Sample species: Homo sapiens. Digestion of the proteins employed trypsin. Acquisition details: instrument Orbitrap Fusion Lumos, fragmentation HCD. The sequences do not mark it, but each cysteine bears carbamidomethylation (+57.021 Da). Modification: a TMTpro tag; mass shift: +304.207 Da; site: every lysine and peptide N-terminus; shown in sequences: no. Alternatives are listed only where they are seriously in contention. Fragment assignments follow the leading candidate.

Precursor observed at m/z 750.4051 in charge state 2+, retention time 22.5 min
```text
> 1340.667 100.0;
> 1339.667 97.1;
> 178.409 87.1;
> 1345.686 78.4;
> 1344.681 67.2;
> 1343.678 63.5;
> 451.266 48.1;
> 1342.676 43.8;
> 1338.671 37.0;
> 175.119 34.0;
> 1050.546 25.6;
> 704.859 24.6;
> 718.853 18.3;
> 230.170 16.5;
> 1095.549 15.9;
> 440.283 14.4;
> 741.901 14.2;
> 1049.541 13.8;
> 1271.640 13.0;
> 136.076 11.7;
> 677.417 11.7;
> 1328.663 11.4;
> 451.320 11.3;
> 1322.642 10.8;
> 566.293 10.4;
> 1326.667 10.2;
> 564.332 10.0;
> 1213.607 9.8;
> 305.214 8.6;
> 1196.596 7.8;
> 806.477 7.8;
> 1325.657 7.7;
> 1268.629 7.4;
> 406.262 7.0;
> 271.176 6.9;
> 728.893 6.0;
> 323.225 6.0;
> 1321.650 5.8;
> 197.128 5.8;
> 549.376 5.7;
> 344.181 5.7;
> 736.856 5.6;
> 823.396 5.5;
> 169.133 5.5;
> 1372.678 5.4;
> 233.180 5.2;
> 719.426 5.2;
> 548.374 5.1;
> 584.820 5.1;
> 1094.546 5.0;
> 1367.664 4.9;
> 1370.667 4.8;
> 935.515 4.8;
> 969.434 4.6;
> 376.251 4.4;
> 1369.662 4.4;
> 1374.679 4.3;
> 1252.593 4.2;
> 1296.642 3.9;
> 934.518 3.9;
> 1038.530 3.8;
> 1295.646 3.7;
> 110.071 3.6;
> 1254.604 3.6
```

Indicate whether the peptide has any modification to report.
Negative.

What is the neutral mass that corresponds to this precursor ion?
That works out to 1498.796 Da: (m/z − 1.00728) × 2.

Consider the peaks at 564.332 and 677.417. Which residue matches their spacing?
Gap 113.085: leucine or isoleucine (L/I), residue mass 113.084.

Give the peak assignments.
y1 (175.119), y3 (451.266), y4 (566.293), y6 (823.396), y9 (1094.546), b1 (406.262), b3 (564.332), b4 (677.417), b6 (934.518), b7 (1049.541), y2-NH3 (271.176), Y immonium (136.076), tag ion (305.214)

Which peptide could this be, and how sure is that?
TGTIQEDYLR
Confidence: confident

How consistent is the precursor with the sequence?
By calculation the m/z is 750.4049, which means an error of +0.3 ppm.

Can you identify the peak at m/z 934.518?
m/z 934.518 is identified as b6, representing the first 6 residues (TGTIQE), charge 1+.

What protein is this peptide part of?
Myosin regulatory light chain 12A (MYL12A, P19105), residues 114 to 123 (shared; other genes: 1).

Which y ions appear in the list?
y1, y3, y4, y6 and y9.